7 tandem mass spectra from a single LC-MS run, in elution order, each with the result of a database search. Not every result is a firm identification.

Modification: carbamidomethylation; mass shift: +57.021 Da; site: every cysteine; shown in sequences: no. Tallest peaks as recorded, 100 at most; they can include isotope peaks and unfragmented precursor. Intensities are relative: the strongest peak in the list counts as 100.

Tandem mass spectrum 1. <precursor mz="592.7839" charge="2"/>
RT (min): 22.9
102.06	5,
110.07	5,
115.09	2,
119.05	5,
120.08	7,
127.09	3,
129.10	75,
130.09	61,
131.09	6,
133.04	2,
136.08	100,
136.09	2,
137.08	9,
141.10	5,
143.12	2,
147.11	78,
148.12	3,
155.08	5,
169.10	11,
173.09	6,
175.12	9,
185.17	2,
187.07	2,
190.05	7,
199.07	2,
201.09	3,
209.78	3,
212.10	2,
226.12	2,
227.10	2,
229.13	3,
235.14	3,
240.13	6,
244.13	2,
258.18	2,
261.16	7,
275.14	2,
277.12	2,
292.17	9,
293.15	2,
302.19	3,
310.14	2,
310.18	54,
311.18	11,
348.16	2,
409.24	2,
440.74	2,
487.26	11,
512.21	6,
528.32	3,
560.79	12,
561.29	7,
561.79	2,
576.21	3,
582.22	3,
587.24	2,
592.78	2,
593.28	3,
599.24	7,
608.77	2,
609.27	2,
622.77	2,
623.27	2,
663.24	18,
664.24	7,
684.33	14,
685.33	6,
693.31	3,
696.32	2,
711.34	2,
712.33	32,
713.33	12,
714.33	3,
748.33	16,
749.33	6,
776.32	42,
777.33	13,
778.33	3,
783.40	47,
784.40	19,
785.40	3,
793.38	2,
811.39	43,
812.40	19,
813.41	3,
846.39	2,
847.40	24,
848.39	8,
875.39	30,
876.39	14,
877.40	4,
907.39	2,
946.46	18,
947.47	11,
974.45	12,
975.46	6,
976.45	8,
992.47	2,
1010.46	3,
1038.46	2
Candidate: [+42.0106]-M[+15.9949]DRDSLVYK [99%]
Explained peaks: 129.10 is y1-H2O | 130.09 is y1-NH3 | 131.09 is y1-NH3+i | 136.08 is Y immonium | 137.08 is Y immonium+i | 147.11 is y1 | 148.12 is y1+i | 190.05 is b1 | 292.17 is y2-H2O | 293.15 is y2-NH3 | 310.18 is y2 | 311.18 is y2+i | 409.24 is y3 | 440.74 is y7^2 | 512.21 is b4-CH4SO | 560.79 is prec-CH4SO^2 | 561.29 is prec-CH4SO^2+i | 561.79 is prec-CH4SO^2+2i | 576.21 is b4 | 592.78 is prec^2 | 593.28 is prec^2+i | 599.24 is b5-CH4SO | 663.24 is b5 | 664.24 is b5+i | 712.33 is b6-CH4SO | 713.33 is b6-CH4SO+i | 714.33 is b6-CH4SO+2i | 748.33 is a6 | 749.33 is a6+i | 776.32 is b6 | 777.33 is b6+i | 778.33 is b6+2i | 811.39 is b7-CH4SO | 812.40 is b7-CH4SO+i | 813.41 is b7-CH4SO+2i | 847.40 is a7 | 848.39 is a7+i | 875.39 is b7 | 876.39 is b7+i | 877.40 is b7+2i | 974.45 is b8-CH4SO | 975.46 is b8-CH4SO+i | 1010.46 is a8 | 1038.46 is b8

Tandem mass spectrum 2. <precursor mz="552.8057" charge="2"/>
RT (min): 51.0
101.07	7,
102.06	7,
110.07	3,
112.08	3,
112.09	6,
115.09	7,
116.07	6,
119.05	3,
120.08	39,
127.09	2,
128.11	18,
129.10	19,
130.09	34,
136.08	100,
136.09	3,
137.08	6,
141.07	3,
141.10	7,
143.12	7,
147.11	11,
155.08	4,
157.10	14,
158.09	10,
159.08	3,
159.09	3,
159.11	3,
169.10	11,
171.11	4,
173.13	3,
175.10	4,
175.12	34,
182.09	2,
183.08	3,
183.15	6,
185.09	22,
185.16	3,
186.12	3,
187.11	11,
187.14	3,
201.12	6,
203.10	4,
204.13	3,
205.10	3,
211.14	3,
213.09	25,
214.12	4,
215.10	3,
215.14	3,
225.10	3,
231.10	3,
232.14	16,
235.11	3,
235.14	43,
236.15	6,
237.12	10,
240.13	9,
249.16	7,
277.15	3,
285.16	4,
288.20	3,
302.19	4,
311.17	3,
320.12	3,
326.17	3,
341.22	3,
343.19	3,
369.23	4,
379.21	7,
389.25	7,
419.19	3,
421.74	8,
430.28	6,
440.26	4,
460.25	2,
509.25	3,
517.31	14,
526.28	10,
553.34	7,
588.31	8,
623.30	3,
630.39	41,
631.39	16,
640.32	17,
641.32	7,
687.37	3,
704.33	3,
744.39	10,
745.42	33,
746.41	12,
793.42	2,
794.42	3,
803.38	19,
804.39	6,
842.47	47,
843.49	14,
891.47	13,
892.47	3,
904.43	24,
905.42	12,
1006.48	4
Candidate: YVPDLQTLR [99%]
Explained peaks: 101.07 is Q immonium | 112.09 is R-NH3 immonium | 136.08 is Y immonium | 137.08 is Y immonium+i | 158.09 is y1-NH3 | 175.12 is y1 | 235.14 is a2 | 236.15 is a2+i | 288.20 is y2 | 326.17 is internal PDL | 343.19 is internal LQT | 389.25 is y3 | 421.74 is y7^2 | 517.31 is y4 | 588.31 is b5 | 630.39 is y5 | 631.39 is y5+i | 745.42 is y6 | 842.47 is y7

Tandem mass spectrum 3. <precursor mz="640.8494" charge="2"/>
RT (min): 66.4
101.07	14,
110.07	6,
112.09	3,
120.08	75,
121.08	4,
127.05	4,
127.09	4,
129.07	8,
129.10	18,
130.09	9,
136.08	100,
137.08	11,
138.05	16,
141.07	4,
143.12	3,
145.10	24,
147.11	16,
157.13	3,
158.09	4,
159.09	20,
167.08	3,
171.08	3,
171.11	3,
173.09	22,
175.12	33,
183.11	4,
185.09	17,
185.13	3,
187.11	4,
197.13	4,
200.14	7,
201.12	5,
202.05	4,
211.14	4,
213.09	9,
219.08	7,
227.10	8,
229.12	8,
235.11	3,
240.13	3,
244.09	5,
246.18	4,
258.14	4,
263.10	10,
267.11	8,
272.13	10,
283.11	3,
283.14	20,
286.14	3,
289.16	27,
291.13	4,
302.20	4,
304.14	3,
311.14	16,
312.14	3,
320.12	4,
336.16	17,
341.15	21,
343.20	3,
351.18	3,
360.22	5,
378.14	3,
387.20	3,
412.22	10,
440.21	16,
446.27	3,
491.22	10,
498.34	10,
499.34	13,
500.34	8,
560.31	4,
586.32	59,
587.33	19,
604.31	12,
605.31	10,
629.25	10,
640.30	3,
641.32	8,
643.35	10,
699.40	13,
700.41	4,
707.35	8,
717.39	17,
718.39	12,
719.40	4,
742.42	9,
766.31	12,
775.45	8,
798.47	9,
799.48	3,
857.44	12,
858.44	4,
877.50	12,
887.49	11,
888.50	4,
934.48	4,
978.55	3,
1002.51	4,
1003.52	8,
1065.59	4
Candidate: TAYFVIPENVK [99%]
Explained peaks: 120.08 is F immonium | 121.08 is F immonium+i | 129.10 is y1-H2O | 130.09 is y1-NH3 | 136.08 is Y immonium | 137.08 is Y immonium+i | 145.10 is a2 | 147.11 is y1 | 173.09 is b2 | 246.18 is y2 | 336.16 is b3 | 341.15 is internal PEN | 343.20 is y3-NH3 | 360.22 is y3 | 440.21 is internal PENV | 586.32 is y5 | 587.33 is y5+i | 798.47 is y7 | 799.48 is y7+i
Probably mixed in: GAFDGIILSDNR (2+), giving 129.07 is b2 | 175.12 is y1 | 289.16 is y2 | 491.22 is y4 | 604.31 is y5 | 717.39 is y6 | 887.49 is y8

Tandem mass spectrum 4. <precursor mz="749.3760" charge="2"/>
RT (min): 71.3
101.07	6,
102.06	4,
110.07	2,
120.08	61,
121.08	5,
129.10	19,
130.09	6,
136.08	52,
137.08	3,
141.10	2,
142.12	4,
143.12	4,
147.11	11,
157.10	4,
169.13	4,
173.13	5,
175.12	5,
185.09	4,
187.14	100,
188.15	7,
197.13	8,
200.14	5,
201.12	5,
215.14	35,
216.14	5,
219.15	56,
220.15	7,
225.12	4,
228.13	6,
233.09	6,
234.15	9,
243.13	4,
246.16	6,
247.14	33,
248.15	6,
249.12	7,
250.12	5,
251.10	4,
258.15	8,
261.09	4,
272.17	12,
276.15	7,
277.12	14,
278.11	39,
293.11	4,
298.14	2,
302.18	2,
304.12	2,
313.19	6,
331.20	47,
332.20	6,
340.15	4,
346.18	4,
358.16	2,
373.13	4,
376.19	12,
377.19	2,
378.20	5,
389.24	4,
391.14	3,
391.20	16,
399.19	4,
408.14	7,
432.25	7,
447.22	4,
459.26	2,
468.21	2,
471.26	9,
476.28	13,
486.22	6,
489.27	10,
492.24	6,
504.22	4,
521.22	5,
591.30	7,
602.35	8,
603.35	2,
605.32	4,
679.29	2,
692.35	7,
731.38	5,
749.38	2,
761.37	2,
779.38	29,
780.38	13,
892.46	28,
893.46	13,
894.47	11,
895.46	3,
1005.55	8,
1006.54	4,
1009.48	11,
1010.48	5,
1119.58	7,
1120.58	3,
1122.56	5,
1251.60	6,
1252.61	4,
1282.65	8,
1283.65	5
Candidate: VFEIDYELGTPSK [99%]
Explained peaks: 102.06 is E immonium | 120.08 is F immonium | 121.08 is F immonium+i | 129.10 is y1-H2O | 130.09 is y1-NH3 | 136.08 is Y immonium | 137.08 is Y immonium+i | 147.11 is y1 | 219.15 is a2 | 220.15 is a2+i | 234.15 is y2 | 247.14 is b2 | 248.15 is b2+i | 313.19 is y3-H2O | 331.20 is y3 | 332.20 is y3+i | 340.15 is internal EID-H2O | 358.16 is internal EID | 376.19 is b3 | 377.19 is b3+i | 408.14 is internal DYE | 432.25 is y4 | 471.26 is b4-H2O | 489.27 is b4 | 521.22 is internal EIDY | 602.35 is y6 | 603.35 is y6+i | 731.38 is y7 | 1009.48 is b8 | 1010.48 is b8+i | 1122.56 is y10 | 1251.60 is y11 | 1252.61 is y11+i
Probably mixed in: TIYNIISTDSLEK (2+), giving 215.14 is b2 | 276.15 is y2 | 378.20 is b3 | 389.24 is y3 | 492.24 is b4 | 692.35 is y6 | 779.38 is y7 | 892.46 is y8 | 1005.55 is y9 | 1119.58 is y10 | 1282.65 is y11

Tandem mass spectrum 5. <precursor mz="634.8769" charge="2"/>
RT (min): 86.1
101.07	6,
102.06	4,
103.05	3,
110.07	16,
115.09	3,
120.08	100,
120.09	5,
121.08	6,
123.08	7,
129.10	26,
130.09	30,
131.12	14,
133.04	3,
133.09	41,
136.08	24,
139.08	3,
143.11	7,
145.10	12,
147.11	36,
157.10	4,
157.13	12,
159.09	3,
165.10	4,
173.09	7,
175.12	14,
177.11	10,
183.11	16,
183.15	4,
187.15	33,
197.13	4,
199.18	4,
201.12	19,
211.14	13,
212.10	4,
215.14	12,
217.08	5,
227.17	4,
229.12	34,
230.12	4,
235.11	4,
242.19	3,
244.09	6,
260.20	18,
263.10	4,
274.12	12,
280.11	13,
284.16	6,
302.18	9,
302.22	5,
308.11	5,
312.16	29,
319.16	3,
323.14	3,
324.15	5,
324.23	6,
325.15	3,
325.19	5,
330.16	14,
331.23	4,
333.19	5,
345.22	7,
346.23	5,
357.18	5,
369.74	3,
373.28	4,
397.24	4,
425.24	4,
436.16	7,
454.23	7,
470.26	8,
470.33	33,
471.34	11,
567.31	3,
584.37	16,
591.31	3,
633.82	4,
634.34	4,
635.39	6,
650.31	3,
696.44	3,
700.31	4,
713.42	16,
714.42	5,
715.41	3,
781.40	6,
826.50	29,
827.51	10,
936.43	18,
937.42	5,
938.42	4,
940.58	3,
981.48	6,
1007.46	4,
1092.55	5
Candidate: LDTLLENPLLK [99%]
Explained peaks: 102.06 is E immonium | 129.10 is y1-H2O | 130.09 is y1-NH3 | 147.11 is y1 | 201.12 is a2 | 229.12 is b2 | 230.12 is b2+i | 242.19 is y2-H2O | 260.20 is y2 | 312.16 is b3-H2O | 324.23 is internal PLL | 325.19 is internal NPL | 330.16 is b3 | 357.18 is internal LEN | 373.28 is y3 | 425.24 is b4-H2O | 454.23 is internal LENP | 470.26 is internal LLEN | 470.33 is y4 | 471.34 is y4+i | 584.37 is y5 | 713.42 is y6 | 714.42 is y6+i | 781.40 is b7-H2O | 826.50 is y7 | 827.51 is y7+i

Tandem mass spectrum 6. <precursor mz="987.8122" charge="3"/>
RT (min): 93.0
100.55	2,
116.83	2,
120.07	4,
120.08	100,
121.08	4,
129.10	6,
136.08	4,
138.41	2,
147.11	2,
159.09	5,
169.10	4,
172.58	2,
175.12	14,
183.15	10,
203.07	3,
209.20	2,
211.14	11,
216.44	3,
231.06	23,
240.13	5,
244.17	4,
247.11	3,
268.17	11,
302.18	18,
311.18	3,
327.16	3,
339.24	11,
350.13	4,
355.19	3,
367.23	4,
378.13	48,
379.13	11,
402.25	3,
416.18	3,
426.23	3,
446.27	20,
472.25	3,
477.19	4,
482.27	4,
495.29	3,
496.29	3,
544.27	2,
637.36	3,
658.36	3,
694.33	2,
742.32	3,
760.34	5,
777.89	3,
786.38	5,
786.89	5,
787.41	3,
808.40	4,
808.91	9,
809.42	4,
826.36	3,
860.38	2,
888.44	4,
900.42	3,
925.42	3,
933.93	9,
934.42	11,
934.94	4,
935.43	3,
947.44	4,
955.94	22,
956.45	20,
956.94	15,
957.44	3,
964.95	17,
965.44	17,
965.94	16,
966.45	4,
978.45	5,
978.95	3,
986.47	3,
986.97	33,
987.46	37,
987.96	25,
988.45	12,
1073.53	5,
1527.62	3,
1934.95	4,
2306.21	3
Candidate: DDFVPLGVGAAATSINSSWGQKPAASQEAS [60%] or something unlisted [40%]
Explained peaks: 120.08 is F immonium | 121.08 is F immonium+i | 159.09 is W immonium | 203.07 is a2 | 231.06 is b2 | 240.13 is internal PAA | 268.17 is internal PLG | 327.16 is internal PAAS | 350.13 is a3 | 367.23 is internal VPLG | 378.13 is b3 | 379.13 is b3+i | 416.18 is y4-H2O | 477.19 is b4 | 495.29 is internal PLGVGA | 742.32 is y8-H2O | 760.34 is y8 | 888.44 is y9 | 1073.53 is y11

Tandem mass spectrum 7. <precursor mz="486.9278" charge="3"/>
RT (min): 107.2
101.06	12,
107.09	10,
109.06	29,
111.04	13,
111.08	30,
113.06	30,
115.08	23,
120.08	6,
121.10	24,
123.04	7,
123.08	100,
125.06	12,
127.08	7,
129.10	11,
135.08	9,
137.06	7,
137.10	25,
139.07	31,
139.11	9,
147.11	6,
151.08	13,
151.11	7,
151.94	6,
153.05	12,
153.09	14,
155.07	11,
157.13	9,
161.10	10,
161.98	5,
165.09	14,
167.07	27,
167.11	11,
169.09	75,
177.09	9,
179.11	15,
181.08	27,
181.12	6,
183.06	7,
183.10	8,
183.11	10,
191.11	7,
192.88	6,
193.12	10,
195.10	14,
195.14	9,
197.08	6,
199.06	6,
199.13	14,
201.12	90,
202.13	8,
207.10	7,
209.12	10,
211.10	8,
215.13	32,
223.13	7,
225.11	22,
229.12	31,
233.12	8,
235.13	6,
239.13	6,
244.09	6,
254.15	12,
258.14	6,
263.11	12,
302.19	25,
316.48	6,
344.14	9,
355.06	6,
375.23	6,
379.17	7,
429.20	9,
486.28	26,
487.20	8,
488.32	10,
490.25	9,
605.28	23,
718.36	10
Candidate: DILSAIGALDDVEK [90%]
Explained peaks: 129.10 is y1-H2O | 147.11 is y1 | 201.12 is a2 | 202.13 is a2+i | 229.12 is b2 | 258.14 is y2-H2O | 375.23 is y3 | 490.25 is y4 | 605.28 is y5 | 718.36 is y6

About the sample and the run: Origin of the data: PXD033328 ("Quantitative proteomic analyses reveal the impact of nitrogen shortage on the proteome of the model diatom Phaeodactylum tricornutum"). The sample was sourced from Phaeodactylum tricornutum. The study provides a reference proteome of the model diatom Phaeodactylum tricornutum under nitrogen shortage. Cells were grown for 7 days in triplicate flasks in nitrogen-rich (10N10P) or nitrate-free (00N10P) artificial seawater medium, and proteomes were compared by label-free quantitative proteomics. 20 µg protein stacked in NuPAGE gel, in-gel trypsin digestion, tip-based strong cation exchange into 4 fractions, C18 desalting; nanoLC (Reprosil C18, 140 min gradient) on Q Exactive HF, data-dependent MS/MS. The sample: strain: Pt1 CCMP2561; material: cells; time: 7 days. The peptides come from proteins digested with trypsin. Fragmentation by HCD; spectra measured on Q Exactive HF.